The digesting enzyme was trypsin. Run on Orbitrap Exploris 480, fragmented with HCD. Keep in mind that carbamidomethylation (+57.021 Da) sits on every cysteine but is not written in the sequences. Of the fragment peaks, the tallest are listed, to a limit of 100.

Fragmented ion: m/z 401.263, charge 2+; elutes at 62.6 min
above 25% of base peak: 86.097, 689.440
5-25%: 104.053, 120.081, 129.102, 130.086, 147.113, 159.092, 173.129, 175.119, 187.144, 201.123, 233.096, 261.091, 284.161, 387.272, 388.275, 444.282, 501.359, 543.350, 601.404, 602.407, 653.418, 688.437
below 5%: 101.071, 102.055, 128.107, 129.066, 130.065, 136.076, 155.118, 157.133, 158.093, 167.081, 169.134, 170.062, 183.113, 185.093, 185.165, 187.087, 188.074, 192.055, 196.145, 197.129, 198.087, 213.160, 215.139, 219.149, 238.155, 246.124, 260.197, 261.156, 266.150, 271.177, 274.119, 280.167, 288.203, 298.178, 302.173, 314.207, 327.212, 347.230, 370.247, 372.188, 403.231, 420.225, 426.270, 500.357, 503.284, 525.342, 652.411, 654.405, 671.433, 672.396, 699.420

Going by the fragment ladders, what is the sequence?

Precursor at m/z 401.263 and 2+, hence neutral mass 800.511 Da.

The y ladder begins at 19.018 (water plus a proton) and is read from the C-terminus:
y1 175.119: +156.101 = R
y2 288.203: +113.084 = L/I
y3 387.272: +99.069 = V
y4 500.357: +113.085 = L/I
y5 601.404: +101.047 = T
y6 688.437: +87.033 = S
The last y ion falls 113.08 short of MH+, which corresponds to L/I

The b ions, taken from the N-terminus, build up from a proton (1.007):
b2 201.123: +200.116 = a mass that would fit L/I + S, or T + V
b3 302.173: +101.050 = T

The match is the peptide ISTIVIR. Its calculated mass is 800.512 Da. The steps do not tell L from I, so the letters chosen there are not shown by the ladders.

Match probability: 99%
Annotation: 86.097 (imm(L/I)), 158.093 (y1-17), 173.129 (a2), 175.119 (y1), 183.113 (b2-18), 201.123 (b2), 271.177 (y2-17), 284.161 (b3-18), 288.203 (y2), 302.173 (b3), 314.207 (int(TIV)), 370.247 (y3-17), 387.272 (y3), 500.357 (y4), 601.404 (y5), 688.437 (y6)